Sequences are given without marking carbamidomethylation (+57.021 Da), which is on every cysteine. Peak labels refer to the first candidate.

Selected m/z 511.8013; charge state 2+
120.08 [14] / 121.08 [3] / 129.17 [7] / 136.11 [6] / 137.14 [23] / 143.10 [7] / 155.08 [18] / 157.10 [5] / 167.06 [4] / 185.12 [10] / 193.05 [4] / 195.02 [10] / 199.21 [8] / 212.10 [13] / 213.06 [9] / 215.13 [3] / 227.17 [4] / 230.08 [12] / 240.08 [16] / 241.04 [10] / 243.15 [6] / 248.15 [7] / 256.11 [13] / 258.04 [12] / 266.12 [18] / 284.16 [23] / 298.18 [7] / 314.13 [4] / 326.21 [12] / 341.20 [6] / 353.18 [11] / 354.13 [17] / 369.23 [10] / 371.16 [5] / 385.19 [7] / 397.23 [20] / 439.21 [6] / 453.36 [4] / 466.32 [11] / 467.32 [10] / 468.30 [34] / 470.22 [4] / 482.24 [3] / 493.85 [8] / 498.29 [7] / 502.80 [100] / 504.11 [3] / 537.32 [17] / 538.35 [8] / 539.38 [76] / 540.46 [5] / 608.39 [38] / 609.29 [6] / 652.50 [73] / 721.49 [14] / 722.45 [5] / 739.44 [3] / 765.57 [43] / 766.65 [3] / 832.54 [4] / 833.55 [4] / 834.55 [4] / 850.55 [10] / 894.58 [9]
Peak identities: y(1) +K(+8) = 155.08, y(2) +E = 284.16, y(3) +L = 397.23, y(4) +A = 468.30, y(5) +A = 539.38, y(6) +L = 652.50, y(7) +I = 765.57, y(8) +E = 894.58, b(2) +QE = 258.04, b(3) +I = 371.16, b(7) = 739.44, y(1)-H2O = 137.14, y(2)-H2O = 266.12, b(2)-H2O = 240.08, b(3)-H2O = 353.18, b(3)-NH3 = 354.13, b(4)-H2O = 466.32, b(5)-H2O = 537.32, b(6)-H2O = 608.39, b(7)-H2O = 721.49, b(8)-H2O = 850.55, a(2) = 230.08, precursor-H2O++ = 502.80, y(5) 13C = 540.46, y(7) 13C = 766.65
Proposed peptides:
- QEILAALEK(+8) (secure, 99%)
Mods: a heavy SILAC label on K9
Precursor error: -1.8 ppm
Bond coverage: 8 of 8
Neutral mass: 1021.588 Da
Residues the ladder does not order: none

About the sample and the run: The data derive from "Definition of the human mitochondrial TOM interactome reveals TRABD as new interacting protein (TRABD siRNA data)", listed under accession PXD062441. This sample is of Homo sapiens origin. Recorded for this sample: strain: HEK293 Flp-In T-REx; material: whole cell lysate; medium: SILAC DMEM high glucose with 10% dialyzed FBS; time: 72 h after siRNA transfection; silac mix: TRABD siRNA versus non-targeting siRNA. Enzymatic digestion was performed using trypsin. The peptide ions were fragmented by HCD; the mass spectrometer was Orbitrap Ascend. The fragment scans are low resolution (about ±0.5 m/z).